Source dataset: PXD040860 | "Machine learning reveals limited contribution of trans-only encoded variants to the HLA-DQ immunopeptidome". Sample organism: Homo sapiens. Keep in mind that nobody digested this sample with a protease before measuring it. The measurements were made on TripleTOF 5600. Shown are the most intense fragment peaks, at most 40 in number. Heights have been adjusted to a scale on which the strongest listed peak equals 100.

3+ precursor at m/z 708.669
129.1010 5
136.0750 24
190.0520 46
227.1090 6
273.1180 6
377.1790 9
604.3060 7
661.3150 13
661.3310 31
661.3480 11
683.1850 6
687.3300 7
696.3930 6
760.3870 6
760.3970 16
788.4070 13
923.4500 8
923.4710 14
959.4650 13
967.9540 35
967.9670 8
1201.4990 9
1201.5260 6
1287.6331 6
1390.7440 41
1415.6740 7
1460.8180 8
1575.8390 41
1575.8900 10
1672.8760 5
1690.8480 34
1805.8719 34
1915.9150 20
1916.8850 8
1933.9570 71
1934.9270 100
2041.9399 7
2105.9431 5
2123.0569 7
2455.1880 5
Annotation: 377.1790 y3+ +SRD; 604.3060 y5+ +NL; 661.3310 y6+ +G; 760.3970 y7+ +V; 923.4500 y8+ +Y; 1390.7440 y12+; 1575.8390 y14+ +GQ; 788.4070 y14++; 1690.8480 y15+ +D; 1805.8719 y16+ +D; 1934.9270 y17+ +E; 967.9670 y17++; 190.0520 b1+ +(+42.01)-M(+15.99); 1201.5260 b10+; 273.1180 y2-NH3+; 1672.8760 y15-H2O+; 1916.8850 y17-H2O+; 959.4650 y17-NH3++; 687.3300 p-CH4SO+++; 136.0750 immonium Y
Proposed peptide: (+42.01)-M(+15.99)EDDGQPRTLYVGNLSRD
Conf.: 0.99
Close rivals: none close
Modifications: acetylation on the N-terminus and oxidation on M1
Elemental formula: C87H138N26O34S
Matched intensity: 64%
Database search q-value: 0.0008
Protein: Nucleolysin TIAR (TIAL1, Q01085)
Organism: Homo sapiens
Neutral mass: 2122.985 Da
Order not fixed by the main ion series: G5-Q6, P7-L10, N14-L15, S16-D18